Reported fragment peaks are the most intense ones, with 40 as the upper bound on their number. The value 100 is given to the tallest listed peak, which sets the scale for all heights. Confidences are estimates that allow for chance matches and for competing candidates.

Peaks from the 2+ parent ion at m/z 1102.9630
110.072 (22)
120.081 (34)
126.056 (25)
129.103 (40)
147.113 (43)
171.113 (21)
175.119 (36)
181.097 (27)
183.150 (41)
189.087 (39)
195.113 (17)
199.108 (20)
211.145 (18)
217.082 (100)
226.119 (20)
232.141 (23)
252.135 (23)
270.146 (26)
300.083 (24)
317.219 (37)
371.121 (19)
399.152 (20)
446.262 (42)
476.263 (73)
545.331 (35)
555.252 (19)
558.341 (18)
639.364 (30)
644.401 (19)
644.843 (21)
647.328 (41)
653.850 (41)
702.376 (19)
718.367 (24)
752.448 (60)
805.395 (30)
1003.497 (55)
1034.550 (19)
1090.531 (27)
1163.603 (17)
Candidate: SEVDS[+79.9663]DAEEEFNEVVEGIK, probability 0.85 or S[+79.9663]EVDSDAEEEFNEVVEGIK, probability 0.05
The site of the modification is ambiguous.
Mods: phosphorylation on S5
Calculated monoisotopic mass: 2203.9046 Da
Error: +3.1 ppm
Backbone bonds with an ion: 8 of 18
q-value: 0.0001
Organism: Neurospora crassa
Precursor neutral mass: 2203.911 Da
Residues the ladder does not order: S1-E2, V3-E9, F11-E13, G17-I18
Fragment annotation, taking the likeliest candidate:
110.072 (22) <none>
120.081 (34) <immonium F>
126.056 (25) <none>
129.103 (40) <y1-18>
147.113 (43) <y1>
171.113 (21) <none>
175.119 (36) <none>
181.097 (27) <none>
183.150 (41) <none>
189.087 (39) <a2>
195.113 (17) <none>
199.108 (20) <none>
211.145 (18) <none>
217.082 (100) <b2>
226.119 (20) <none>
232.141 (23) <none>
252.135 (23) <none>
270.146 (26) <none>
300.083 (24) <none>
317.219 (37) <y3>
371.121 (19) <none>
399.152 (20) <none>
446.262 (42) <y4>
476.263 (73) <none>
545.331 (35) <y5>
555.252 (19) <none>
558.341 (18) <none>
639.364 (30) <none>
644.401 (19) <y6>
644.843 (21) <none>
647.328 (41) <none>
653.850 (41) <none>
702.376 (19) <none>
718.367 (24) <none>
752.448 (60) <none>
805.395 (30) <none>
1003.497 (55) <none>
1034.550 (19) <y9>
1090.531 (27) <none>
1163.603 (17) <y10>

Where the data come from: Source organism: Neurospora crassa. For digestion, trypsin was used. Instrument of acquisition: Q Exactive.